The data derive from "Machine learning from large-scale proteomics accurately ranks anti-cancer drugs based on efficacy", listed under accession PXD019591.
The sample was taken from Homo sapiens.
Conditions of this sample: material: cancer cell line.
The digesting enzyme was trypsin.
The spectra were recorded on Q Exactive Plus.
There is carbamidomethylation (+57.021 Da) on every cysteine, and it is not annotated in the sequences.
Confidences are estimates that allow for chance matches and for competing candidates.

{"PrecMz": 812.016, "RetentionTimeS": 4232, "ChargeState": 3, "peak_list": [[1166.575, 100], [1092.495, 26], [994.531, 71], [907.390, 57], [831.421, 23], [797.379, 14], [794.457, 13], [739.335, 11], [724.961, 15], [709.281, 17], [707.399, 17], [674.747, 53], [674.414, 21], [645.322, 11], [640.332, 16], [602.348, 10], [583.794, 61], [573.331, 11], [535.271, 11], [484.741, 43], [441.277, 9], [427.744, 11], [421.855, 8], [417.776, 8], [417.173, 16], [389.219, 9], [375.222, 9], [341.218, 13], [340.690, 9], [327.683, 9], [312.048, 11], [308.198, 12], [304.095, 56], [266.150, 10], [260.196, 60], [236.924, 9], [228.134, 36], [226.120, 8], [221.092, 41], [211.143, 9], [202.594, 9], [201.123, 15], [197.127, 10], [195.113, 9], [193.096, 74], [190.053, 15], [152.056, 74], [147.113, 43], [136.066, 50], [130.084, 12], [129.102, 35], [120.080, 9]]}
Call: GYLT(+79.97)DLNS(+79.97)MIPTHGGDINDIK - 0.98
PTMs: phosphorylation on T4 and phosphorylation on S8 | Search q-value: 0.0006 | Protein: Pre-mRNA-processing factor 6 (PRPF6, O94906) | Location: 272-292 | Precursor neutral mass: 2433.026 Da | Order taken from the database: G1-Y2, L3-M9, P11-T12, G14-D16, I17-N18
Fragment matches:
* 129.102 = y1-H2O
* 130.084 = y1-NH3
* 147.113 = y1
* 193.096 = a2
* 211.143 = int. IP
* 221.092 = b2
* 228.134 = int. LN
* 260.196 = y2
* 375.222 = y3
* 484.741 = y9^2
* 583.794 = y11^2
* 602.348 = y5
* 640.332 = y12^2
* 645.322 = b6-H3PO4
* 797.379 = y15-H3PO4^2
* 831.421 = y8
* 1166.575 = y11